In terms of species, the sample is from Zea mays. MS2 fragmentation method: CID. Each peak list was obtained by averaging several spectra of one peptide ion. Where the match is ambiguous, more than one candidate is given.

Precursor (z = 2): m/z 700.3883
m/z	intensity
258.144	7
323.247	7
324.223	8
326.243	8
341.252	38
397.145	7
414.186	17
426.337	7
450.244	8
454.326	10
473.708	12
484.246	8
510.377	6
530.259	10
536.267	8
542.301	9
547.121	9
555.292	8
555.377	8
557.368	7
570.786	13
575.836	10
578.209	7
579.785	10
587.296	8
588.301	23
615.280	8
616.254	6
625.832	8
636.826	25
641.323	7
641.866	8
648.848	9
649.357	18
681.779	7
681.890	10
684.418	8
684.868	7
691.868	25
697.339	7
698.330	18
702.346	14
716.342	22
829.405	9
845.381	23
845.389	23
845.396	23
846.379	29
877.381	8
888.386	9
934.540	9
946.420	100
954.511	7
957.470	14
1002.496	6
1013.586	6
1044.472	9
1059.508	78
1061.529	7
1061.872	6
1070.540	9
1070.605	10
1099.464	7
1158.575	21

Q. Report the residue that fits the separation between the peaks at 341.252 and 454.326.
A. The difference is 113.074, which corresponds to leucine or isoleucine (L/I), residue mass 113.084.

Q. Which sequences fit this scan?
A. KLVITEEHFQR
Posterior probability: 0.99

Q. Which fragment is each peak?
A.
323.25: b3-H2O
324.22: b3-NH3
326.24: int(LVI)
341.25: b3
414.19: y6-H2O(2+)
426.34: a4
450.24: y3
454.33: b4
473.71: y7(2+)
530.26: y8(2+)
555.38: b5
570.79: y9-H2O(2+)
579.79: y9(2+)
587.30: y4
684.42: b6
691.87: precursor-NH3(2+)
698.33: y5-H2O
716.34: y5
845.39: y6
946.42: y7
1059.51: y8
1158.58: y9

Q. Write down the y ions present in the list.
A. y3, y4, y5, y6, y7, y8 and y9.